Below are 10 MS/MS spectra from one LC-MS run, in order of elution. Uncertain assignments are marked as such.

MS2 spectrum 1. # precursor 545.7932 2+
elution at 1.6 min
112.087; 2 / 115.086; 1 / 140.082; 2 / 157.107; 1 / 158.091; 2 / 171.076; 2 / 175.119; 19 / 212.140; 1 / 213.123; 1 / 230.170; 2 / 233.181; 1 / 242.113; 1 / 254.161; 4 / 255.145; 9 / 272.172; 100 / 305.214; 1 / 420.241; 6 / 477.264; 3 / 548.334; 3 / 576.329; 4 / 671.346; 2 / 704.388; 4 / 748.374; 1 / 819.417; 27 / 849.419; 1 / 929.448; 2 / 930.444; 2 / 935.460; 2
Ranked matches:
#1 [TMTpro]-DGVQDPR (prob. 99%)
Elemental formula: C39[13C]7H76N12[15N]2O16
Theoretical neutral mass: 1089.5739 Da
Bond coverage: 6 of 6
From protein: Membrane-associated progesterone receptor component 1 (PGRMC1, O00264)
Order not fixed by the main ion series: none
Assignments: 272.17 (y2), 819.42 (b5), 175.12 (y1), 255.15 (y2-NH3), 420.24 (b1), 576.33 (b3), 254.16 (y2-H2O), 704.39 (b4), 477.26 (b2), 548.33 (a3), 671.35 (y6), 158.09 (y1-NH3), 112.09 (immonium R-NH3), 305.21 (whole tag), 157.11 (y1-H2O)

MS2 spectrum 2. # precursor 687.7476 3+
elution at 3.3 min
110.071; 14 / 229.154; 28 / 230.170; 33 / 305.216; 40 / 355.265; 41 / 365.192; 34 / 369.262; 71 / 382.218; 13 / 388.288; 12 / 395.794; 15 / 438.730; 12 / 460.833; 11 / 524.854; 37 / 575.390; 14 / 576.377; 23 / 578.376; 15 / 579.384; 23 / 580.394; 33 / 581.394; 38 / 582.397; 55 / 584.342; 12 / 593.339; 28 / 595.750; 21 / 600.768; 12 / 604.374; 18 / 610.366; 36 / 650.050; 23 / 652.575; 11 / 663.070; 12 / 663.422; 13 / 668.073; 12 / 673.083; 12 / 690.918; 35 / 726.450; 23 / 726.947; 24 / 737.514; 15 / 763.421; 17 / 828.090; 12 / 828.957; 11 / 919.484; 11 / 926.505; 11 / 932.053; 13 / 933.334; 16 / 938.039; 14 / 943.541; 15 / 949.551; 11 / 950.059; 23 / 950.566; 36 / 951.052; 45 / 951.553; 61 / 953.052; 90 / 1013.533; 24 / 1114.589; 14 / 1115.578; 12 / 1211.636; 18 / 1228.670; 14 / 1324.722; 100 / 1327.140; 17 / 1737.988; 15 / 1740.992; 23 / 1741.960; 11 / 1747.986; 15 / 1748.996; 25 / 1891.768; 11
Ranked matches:
#1 [TMTpro]-K[TMTpro]PLTSSSAAPQRPI (prob. 99%)
Elemental formula: C79[13C]14H159N21[15N]4O26
Theoretical neutral mass: 2060.2239 Da
Bond coverage: 7 of 13
From protein: Microtubule-associated protein RP/EB family member 1 (MAPRE1, Q15691)
Order not fixed by the main ion series: P2-L3, S6-A8, P10-R12, P13-I14
Assignments: 1324.72 (y13), 369.26 (b1 2+), 305.22 (whole tag), 524.85 (b4 2+), 610.37 (y5), 690.92 (b8 2+), 229.15 (y2), 593.34 (y5-NH3), 1013.53 (y10), 726.95 (b9 2+ isotope), 726.45 (b9 2+), 737.51 (b1), 1114.59 (y11), 382.22 (internal PQR), 926.51 (y9)

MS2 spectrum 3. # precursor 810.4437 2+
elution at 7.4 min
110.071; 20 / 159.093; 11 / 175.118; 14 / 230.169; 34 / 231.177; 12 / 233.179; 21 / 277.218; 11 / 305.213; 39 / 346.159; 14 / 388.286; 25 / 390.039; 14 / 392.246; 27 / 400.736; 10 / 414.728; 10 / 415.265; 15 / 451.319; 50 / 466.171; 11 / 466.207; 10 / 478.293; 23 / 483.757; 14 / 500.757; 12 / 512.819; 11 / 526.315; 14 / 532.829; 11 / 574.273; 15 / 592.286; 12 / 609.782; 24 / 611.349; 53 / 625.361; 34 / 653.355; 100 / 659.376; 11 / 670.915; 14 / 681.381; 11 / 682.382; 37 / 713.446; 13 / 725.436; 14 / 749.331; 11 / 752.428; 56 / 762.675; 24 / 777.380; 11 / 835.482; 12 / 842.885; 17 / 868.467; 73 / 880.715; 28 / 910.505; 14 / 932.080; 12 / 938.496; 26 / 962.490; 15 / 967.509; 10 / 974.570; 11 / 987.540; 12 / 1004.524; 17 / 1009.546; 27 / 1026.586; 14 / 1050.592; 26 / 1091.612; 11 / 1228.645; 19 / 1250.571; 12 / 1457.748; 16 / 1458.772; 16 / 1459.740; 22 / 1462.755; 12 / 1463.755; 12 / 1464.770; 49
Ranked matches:
#1 [TMTpro]-SGGFVWAC[Carbamidomethyl]K[TMTpro] (prob. 99%)
Elemental formula: C62[13C]14H116N14[15N]4O18S
Theoretical neutral mass: 1618.8787 Da
Bond coverage: 6 of 8
From protein: Isocitrate dehydrogenase [NADP], mitochondrial (IDH2, P48735)
Order not fixed by the main ion series: G2-F4
Assignments: 653.36 (b4), 868.47 (y4), 752.43 (b5), 611.35 (y2), 451.32 (y1), 305.21 (whole tag), 682.38 (y3), 625.36 (a4), 392.25 (b1), 1009.55 (b7), 938.50 (b6), 478.29 (a3), 1228.65 (y8), 910.51 (a6), 159.09 (immonium W)

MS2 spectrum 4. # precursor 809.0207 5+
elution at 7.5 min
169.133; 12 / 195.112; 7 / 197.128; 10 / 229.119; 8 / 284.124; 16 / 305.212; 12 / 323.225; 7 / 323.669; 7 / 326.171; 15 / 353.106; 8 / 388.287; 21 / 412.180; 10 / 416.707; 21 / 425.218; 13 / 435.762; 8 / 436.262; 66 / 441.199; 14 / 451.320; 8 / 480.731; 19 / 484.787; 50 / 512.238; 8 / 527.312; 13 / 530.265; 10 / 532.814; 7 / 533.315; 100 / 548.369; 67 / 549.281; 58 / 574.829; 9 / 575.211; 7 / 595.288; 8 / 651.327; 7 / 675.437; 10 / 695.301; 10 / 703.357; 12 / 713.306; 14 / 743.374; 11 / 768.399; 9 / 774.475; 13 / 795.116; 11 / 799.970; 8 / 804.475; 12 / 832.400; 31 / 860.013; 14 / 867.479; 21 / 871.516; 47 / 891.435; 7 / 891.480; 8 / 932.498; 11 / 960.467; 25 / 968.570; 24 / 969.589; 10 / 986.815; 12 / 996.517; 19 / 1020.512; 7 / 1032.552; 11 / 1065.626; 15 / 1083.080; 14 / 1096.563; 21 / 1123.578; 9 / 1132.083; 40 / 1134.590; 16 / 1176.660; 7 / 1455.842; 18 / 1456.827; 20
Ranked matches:
#1 [TMTpro]-DEPGEQVELK[TMTpro]EEAEAPVEDGSQPPPPEPK[TMTpro] isolated at M+1 (prob. 99%)
Elemental formula: C158[13C]21H282N36[15N]6O62
Theoretical neutral mass: 4039.0731 Da
Bond coverage: 14 of 28
From protein: Hypoxia up-regulated protein 1 (HYOU1, Q9Y4L1)
Order not fixed by the main ion series: D1-E2, P3-G4, V7-K10, A13-E14, P16-Q22, P26-E27
Assignments: 533.32 (y7 2+), 548.37 (y2), 436.26 (y5 2+), 549.28 (b2), 484.79 (y6 2+), 871.52 (y5), 1132.08 (b15 2+), 832.40 (b5), 960.47 (b6), 968.57 (y6), 867.48 (b10 2+), 1096.56 (b14 2+), 996.52 (b12 2+), 284.12 (internal EPG), 1065.63 (y7), 326.17 (internal PVE), 441.20 (internal PVED), 774.48 (y4), 169.13 (internal PV-CO), 804.48 (internal ELK[TMTpro]E), 703.36 (b4), 305.21 (whole tag), 197.13 (internal PV), 675.44 (internal ELK[TMTpro]), 412.18 (internal PGEQ), 1123.58 (b15-NH3 2+), 229.12 (internal VE), 451.32 (y1), 1176.66 (y8-NH3), 195.11 (internal PP)

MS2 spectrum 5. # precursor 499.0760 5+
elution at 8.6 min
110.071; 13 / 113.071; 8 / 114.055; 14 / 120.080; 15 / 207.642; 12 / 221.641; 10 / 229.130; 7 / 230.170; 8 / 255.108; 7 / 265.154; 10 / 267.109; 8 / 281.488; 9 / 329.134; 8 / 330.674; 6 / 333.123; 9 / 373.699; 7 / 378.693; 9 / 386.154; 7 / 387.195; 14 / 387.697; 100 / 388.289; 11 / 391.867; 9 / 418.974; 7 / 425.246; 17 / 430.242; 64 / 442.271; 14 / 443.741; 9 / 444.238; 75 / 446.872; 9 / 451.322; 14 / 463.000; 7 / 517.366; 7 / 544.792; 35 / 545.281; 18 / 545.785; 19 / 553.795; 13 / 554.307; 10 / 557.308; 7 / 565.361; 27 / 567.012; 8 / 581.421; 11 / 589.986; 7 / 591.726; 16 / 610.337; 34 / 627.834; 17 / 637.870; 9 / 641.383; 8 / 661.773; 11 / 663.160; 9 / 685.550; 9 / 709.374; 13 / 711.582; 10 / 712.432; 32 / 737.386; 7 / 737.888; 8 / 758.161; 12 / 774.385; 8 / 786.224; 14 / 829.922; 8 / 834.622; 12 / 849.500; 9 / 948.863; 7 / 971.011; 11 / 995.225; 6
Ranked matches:
#1 [TMTpro]-HSMNILN[Deamidated]RIQEHFNK[TMTpro] isolated at M+1 (prob. 80%)
#2 [TMTpro]-HSMNILNRIQ[Deamidated]EHFNK[TMTpro] isolated at M+1 (prob. 10%)
Assignments (top candidate): 387.70 (b4 2+), 444.24 (b5 2+), 544.79 (y6-H2O 2+), 610.34 (y7 2+), 712.43 (y3), 565.36 (y2), 545.79 (y6-NH3 2+ isotope), 545.28 (y6-NH3 2+), 627.83 (b8-NH3 2+), 425.25 (y4 2+), 120.08 (immonium F), 451.32 (y1), 442.27 (b1), 553.80 (y6 2+), 110.07 (immonium H), 265.15 (b2 2+), 221.64 (b1 2+), 378.69 (b4-H2O 2+), 333.12 (internal SMN), 774.39 (b4), 737.89 (y9-NH3 2+ isotope), 267.11 (internal EH), 737.39 (y9-NH3 2+), 330.67 (b3 2+)

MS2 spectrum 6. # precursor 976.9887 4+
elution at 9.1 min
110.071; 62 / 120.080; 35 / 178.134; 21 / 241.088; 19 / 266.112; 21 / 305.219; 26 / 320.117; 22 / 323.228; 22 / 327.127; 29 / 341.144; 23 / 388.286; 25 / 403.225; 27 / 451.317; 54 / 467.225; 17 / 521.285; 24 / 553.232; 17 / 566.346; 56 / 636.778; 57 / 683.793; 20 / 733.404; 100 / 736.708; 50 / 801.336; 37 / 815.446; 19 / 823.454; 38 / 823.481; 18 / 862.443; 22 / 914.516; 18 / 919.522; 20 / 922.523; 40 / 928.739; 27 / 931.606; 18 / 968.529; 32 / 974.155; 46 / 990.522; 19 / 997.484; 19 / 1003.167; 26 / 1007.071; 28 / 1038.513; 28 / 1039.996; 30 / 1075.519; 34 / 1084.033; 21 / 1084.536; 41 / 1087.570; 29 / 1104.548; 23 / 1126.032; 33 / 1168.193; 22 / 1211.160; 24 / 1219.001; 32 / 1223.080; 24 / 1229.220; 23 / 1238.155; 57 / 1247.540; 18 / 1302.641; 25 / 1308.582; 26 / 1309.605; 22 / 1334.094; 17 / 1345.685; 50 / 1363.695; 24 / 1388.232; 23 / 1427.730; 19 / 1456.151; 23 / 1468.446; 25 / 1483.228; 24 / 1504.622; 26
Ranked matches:
#1 [TMTpro]-DEALEQNIQALEENHQTQEQESLVQEDK[TMTpro] isolated at M+1 (prob. 90%)
Elemental formula: C151[13C]14H265N41[15N]4O63
Theoretical neutral mass: 3902.9267 Da
Bond coverage: 10 of 27
From protein: Microtubule-associated protein 1A (MAP1A, P78559)
Order not fixed by the main ion series: D1-L4, I8-Q9, A10-Q16, T17-L23, Q25-E26
Assignments: 733.40 (b4), 110.07 (immonium H), 566.35 (y2), 451.32 (y1), 1345.69 (b9), 1084.54 (b16 2+ isotope), 922.52 (y5), 823.45 (y4), 1075.52 (b16-NH3 2+), 1126.03 (b17-NH3 2+), 403.23 (y4-H2O 2+), 1483.23 (b23-NH3 2+), 521.29 (a2), 1104.55 (b7), 862.44 (b5), 1084.03 (b16 2+), 990.52 (b6)

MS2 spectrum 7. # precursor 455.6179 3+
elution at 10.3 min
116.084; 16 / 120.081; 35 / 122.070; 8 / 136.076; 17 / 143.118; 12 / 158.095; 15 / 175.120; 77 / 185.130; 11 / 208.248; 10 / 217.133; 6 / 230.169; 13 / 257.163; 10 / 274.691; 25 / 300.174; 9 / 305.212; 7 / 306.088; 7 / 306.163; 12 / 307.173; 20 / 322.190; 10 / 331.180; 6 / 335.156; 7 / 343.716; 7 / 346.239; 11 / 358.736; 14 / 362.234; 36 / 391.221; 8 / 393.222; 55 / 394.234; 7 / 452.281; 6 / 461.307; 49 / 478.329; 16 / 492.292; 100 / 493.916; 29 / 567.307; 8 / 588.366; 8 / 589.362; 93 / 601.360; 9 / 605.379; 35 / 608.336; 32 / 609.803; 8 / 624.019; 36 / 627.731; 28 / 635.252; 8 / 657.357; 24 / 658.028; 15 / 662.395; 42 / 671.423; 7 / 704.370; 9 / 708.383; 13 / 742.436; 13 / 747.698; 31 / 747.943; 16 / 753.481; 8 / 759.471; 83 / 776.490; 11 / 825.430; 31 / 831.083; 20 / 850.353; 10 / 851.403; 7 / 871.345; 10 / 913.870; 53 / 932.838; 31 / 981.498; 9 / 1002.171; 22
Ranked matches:
#1 [TMTpro]-GVQLGLVAFR isolated at M+1 (prob. 99%)
Elemental formula: C57[13C]7H107N15[15N]2O15
Theoretical neutral mass: 1362.8308 Da
Bond coverage: 9 of 9
From protein: Mitochondrial chaperone BCS1 (BCS1L, Q9Y276)
Order not fixed by the main ion series: none
Assignments: 492.29 (y4), 589.36 (b3), 759.47 (b5), 175.12 (y1), 393.22 (y3), 461.31 (b2), 662.40 (y6), 362.23 (b1), 120.08 (immonium F), 605.38 (y5), 158.10 (y1-NH3), 742.44 (b5-NH3), 322.19 (y2), 452.28 (y8 2+)

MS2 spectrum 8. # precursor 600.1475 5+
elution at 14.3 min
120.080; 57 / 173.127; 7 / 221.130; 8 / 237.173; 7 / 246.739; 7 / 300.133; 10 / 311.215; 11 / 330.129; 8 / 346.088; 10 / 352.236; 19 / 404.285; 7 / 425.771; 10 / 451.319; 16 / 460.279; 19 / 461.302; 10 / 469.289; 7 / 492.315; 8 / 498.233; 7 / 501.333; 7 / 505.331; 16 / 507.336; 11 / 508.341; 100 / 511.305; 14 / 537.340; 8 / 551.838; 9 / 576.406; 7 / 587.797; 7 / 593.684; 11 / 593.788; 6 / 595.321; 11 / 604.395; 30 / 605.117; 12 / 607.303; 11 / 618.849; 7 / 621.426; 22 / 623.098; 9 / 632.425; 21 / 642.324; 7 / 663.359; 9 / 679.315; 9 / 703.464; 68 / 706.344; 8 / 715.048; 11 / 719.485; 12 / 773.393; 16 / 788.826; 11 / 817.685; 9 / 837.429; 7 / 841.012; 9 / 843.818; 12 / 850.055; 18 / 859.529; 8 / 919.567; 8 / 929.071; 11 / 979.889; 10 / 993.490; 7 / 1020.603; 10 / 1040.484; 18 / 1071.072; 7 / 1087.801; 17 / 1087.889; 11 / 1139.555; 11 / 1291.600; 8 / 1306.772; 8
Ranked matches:
#1 [TMTpro]-VTVVFSTVFK[TMTpro]DDDDVVIGK[TMTpro] isolated at M+1 (prob. 90%)
Elemental formula: C119[13C]21H226N24[15N]6O40
Theoretical neutral mass: 2994.7099 Da
Bond coverage: 7 of 18
From protein: Actin-related protein 2/3 complex subunit 2 (ARPC2, O15144)
Order not fixed by the main ion series: F5-V16
Assignments: 508.34 (y2), 703.46 (b4), 120.08 (immonium F), 604.40 (b3), 621.43 (y3), 352.24 (y4-NH3 2+), 505.33 (b2), 451.32 (y1), 311.22 (y3 2+), 1020.60 (b7-H2O), 346.09 (internal DDD), 663.36 (internal K[TMTpro]DD), 919.57 (b6-H2O), 330.13 (internal DDV), 404.29 (b1), 576.41 (a3)

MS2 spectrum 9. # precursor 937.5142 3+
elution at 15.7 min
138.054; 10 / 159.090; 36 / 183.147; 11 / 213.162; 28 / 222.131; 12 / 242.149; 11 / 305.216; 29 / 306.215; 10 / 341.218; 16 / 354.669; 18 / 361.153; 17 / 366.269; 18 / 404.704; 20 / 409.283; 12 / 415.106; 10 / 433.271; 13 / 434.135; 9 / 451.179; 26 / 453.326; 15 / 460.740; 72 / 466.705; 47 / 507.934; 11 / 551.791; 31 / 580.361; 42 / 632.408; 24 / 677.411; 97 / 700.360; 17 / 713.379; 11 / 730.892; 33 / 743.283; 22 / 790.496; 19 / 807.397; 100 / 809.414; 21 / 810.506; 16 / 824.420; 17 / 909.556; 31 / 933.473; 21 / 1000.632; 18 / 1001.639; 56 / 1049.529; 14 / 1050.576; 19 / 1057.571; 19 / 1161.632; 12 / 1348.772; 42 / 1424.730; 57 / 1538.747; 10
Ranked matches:
#1 [TMTpro]-QC[Carbamidomethyl]DVLQLLWTSC[Carbamidomethyl]PILPEK[TMTpro] isolated at M+2 (prob. 90%)
Elemental formula: C114[13C]14H208N26[15N]4O35S2
Theoretical neutral mass: 2807.5211 Da
Bond coverage: 7 of 17
From protein: Sacsin (SACS, Q9NZJ4)
Order not fixed by the main ion series: C2-V4, L5-L7, L8-C12, P13-I14, E17-K18
Assignments: 807.40 (b4), 677.41 (y3), 1001.64 (y6 isotope), 580.36 (y2), 159.09 (immonium W), 305.22 (whole tag), 790.50 (y4), 1000.63 (y6), 341.22 (internal VLQ), 433.27 (b1), 1161.63 (b7)

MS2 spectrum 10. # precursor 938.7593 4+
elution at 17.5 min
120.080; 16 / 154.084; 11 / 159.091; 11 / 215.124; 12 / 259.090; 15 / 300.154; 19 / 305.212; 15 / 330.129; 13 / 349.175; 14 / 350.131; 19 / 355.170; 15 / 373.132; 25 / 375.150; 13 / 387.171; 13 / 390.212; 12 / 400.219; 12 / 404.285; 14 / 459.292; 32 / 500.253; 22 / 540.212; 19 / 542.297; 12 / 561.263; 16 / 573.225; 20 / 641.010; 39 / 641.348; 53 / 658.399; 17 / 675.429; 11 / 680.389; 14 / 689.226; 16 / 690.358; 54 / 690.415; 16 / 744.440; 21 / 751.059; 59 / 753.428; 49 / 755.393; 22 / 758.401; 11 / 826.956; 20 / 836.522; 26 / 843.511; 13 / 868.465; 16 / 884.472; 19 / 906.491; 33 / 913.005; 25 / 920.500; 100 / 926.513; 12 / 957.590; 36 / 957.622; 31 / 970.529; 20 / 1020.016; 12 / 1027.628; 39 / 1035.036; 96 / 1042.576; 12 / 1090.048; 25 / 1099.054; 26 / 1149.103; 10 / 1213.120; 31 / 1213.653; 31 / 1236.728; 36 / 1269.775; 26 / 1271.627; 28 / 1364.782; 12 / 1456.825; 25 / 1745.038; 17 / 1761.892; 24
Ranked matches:
#1 [TMTpro]-VIVVWVGTNNHEN[Deamidated]TAEEVAGGIEAIVQLINTR isolated at M+1 (prob. 30%)
#2 [TMTpro]-VIVVWVGTN[Deamidated]NHENTAEEVAGGIEAIVQLINTR isolated at M+1 (prob. 15%)
#3 [TMTpro]-VIVVWVGTNNHENTAEEVAGGIEAIVQLINTR isolated at M+2 (prob. 10%)
#4 [TMTpro]-VIVVWVGTNN[Deamidated]HENTAEEVAGGIEAIVQLINTR isolated at M+1 (prob. 10%)
Deamidation and a 13C precursor both add about 1 Da.
Assignments (top candidate): 1035.04 (b16 2+), 753.43 (b11-H2O 2+), 1027.63 (y9), 906.49 (y17 2+), 1213.12 (b20 2+), 1269.78 (y11), 744.44 (y6), 826.96 (b12 2+), 970.53 (b15 2+), 884.47 (b13 2+), 404.29 (b1), 330.13 (internal AEE), 843.51 (y7), 390.21 (y3), 159.09 (immonium W), 1149.10 (b18 2+)

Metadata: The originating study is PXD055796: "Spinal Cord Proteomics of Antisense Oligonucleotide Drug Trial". The sample comes from Homo sapiens. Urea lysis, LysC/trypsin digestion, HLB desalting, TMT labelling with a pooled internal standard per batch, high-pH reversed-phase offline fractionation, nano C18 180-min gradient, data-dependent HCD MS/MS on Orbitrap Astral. The protease here was trypsin. Mass spectrometer Orbitrap Astral, fragmentation HCD.